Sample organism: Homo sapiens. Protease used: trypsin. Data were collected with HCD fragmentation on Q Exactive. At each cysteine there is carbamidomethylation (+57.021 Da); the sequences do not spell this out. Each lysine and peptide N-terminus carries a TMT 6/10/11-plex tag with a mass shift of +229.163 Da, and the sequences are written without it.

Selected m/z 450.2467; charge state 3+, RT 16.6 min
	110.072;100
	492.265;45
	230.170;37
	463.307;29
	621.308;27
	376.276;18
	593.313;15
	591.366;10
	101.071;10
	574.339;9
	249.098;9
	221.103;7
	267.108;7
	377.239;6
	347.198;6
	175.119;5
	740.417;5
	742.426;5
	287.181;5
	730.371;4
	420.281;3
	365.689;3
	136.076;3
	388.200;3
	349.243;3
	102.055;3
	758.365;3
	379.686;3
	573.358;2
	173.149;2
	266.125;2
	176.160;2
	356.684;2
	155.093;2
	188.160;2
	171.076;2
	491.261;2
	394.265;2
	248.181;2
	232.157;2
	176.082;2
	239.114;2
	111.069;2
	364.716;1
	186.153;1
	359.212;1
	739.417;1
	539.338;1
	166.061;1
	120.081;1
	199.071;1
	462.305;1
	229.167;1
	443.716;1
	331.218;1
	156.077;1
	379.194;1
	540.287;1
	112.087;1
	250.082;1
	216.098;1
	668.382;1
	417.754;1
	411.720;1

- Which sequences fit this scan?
  FDEHQSK (confidence 99%)

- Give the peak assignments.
  101.07 imm Q, 102.06 imm E, 110.07 imm H, 120.08 imm F, 216.10 internal QS, 230.17 whole tag, 232.16 y2++, 239.11 internal EH-CO, 249.10 internal EH-H2O, 266.13 internal HQ, 267.11 internal EH, 287.18 y3-H2O++, 349.24 a1+, 364.72 y4++, 376.28 y1+, 377.24 b1+, 379.69 b4++, 443.72 b5++, 463.31 y2+, 492.27 b2+, 573.36 y3-H2O+, 574.34 y3-NH3+, 591.37 y3+, 593.31 a3+, 621.31 b3+, 730.37 a4+, 758.37 b4+